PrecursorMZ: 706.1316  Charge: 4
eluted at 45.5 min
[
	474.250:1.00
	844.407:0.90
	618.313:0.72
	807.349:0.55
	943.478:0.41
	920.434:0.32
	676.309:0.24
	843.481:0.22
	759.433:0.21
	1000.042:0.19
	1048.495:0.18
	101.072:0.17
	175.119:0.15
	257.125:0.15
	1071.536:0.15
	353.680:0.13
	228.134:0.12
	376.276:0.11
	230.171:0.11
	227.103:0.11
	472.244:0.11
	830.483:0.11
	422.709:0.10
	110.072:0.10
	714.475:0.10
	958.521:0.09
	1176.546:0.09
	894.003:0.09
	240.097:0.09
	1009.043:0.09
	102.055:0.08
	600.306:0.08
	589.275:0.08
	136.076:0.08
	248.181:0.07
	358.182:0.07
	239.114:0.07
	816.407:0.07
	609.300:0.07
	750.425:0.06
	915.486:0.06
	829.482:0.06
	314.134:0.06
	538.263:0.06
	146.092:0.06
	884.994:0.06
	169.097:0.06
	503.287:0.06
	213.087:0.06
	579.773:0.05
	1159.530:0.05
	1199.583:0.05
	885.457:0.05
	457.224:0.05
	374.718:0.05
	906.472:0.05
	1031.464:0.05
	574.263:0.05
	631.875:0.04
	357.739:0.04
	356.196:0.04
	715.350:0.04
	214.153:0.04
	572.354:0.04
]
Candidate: [+229.1629]-VSVTVDYIRPASPATETVPAFSER (confidence 90%)
Modified residues: a TMT 6/10/11-plex tag on the N-terminus
Formula: C123[13C]4H202N31[15N]O40
Calculated mass: 2820.4861 Da
Explained intensity: 21%
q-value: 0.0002
Protein match: Staphylococcal nuclease domain-containing protein 1 (Snd1, Q66X93)
Residues: 414-437
Species: Rattus norvegicus
Precursor neutral mass: 2820.497 Da
Peaks accounted for: imm E at 102.06 | imm Y at 136.08 | y1 at 175.12 | whole tag at 230.17 | y6^2+ at 353.68 | y4 at 538.26 | y5 at 609.30 | b9^2+ at 631.88 | b12-H2O^2+ at 750.43 | b12^2+ at 759.43 | b6 at 830.48 | b14^2+ at 843.48 | b15-H2O^2+ at 884.99 | b15^2+ at 894.00 | y8 at 906.47 | b16^2+ at 958.52 | b17-H2O^2+ at 1000.04 | b17^2+ at 1009.04
Probably co-isolated: [+229.1629]-AMADPEVQQIMSDPAMR, charge 3, m/z 707.01; its peaks: y4 at 474.25 | b3 at 503.29 | y5 at 589.28 | b4 at 618.31 | y6 at 676.31 | y7 at 807.35 | b6 at 844.41 | y8 at 920.43 | b7 at 943.48 | y9 at 1048.50 | b8 at 1071.54 | y10 at 1176.55

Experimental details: Sample organism: Rattus norvegicus. The sample: material: adenohypophysis; multiplexed conditions: negative control and GnRH (gonadorelin) treated. Digestion protease: trypsin. Acquired on Q Exactive HF with HCD.